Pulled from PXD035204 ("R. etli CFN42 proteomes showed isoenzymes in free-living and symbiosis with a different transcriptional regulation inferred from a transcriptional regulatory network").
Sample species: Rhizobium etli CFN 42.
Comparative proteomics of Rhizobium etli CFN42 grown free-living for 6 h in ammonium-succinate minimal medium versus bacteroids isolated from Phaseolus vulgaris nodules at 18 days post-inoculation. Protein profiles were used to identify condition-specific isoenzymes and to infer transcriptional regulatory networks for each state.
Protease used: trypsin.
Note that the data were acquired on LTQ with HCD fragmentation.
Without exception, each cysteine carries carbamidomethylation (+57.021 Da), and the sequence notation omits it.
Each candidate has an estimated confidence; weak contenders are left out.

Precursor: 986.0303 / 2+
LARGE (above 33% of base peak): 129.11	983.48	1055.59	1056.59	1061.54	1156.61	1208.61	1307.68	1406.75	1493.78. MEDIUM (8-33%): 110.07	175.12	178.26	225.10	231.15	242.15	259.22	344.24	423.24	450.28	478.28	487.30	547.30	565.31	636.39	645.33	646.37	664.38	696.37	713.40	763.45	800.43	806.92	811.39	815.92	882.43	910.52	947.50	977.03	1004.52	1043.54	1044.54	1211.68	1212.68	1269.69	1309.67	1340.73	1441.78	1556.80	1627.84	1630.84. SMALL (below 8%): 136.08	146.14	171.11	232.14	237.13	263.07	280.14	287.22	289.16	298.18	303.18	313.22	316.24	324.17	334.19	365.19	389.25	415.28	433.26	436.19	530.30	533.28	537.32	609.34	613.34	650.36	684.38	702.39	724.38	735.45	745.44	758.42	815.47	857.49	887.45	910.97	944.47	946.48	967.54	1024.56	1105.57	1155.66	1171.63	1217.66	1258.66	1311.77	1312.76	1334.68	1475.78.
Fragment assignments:
1208.61: y12
1307.68: y13
1493.78: y15
1061.54: y11
1406.75: y14
478.28: b5
815.92: y16^2
565.31: b6
664.38: b7
696.37: y7-NH3
763.45: b8
646.37: b7-H2O
1004.52: y10
977.03: p-H2O^2
450.28: a5
110.07: immonium H
175.12: y1
1630.84: y16
242.15: b3
713.40: y7
800.43: y8
547.30: b6-H2O
645.33: y13-H2O^2
1044.54: y11-H2O iso1
910.52: b9
487.30: y5
806.92: y16-H2O^2
423.24: internal VHSV
225.10: internal HS
947.50: y9
1043.54: y11-H2O
636.39: a7
324.17: internal VHS
303.18: y3
171.11: b2
745.44: b8-H2O
1258.66: b13
232.14: y2
967.54: b10
365.19: internal GAVH
1171.63: b12
1024.56: b11
237.13: internal VH
537.32: a6
735.45: a8
Match: IGAVHSVVFGGFSPEALAGR (0.99)
Modifications: none
Precursor error: +4.4 ppm
Matched intensity: 57%
Bond coverage: 16 of 19
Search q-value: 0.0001
Organism: Rhizobium etli
Precursor neutral mass: 1970.046 Da
Order not shown by the fragments: I1-G2, P14-E15, A16-L17